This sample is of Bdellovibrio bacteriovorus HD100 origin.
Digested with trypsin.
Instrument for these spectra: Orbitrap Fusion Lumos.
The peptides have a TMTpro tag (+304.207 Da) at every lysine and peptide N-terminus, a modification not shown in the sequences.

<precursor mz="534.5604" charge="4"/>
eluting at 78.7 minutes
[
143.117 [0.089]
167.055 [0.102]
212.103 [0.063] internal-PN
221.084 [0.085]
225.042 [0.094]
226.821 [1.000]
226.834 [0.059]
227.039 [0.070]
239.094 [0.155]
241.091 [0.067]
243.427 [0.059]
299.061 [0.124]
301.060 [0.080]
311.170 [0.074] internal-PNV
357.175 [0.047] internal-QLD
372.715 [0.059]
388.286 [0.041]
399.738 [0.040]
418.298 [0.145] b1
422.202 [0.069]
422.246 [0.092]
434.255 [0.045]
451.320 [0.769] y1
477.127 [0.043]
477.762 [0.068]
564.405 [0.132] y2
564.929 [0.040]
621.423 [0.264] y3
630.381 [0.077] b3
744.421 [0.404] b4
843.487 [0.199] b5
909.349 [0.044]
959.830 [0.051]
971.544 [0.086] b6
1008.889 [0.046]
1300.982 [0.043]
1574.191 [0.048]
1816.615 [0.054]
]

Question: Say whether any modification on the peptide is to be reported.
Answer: No modifications to list.

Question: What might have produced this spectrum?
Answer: LDPNVQLDDSIGIK (prob. 99%)

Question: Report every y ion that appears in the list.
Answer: y1, y2 and y3.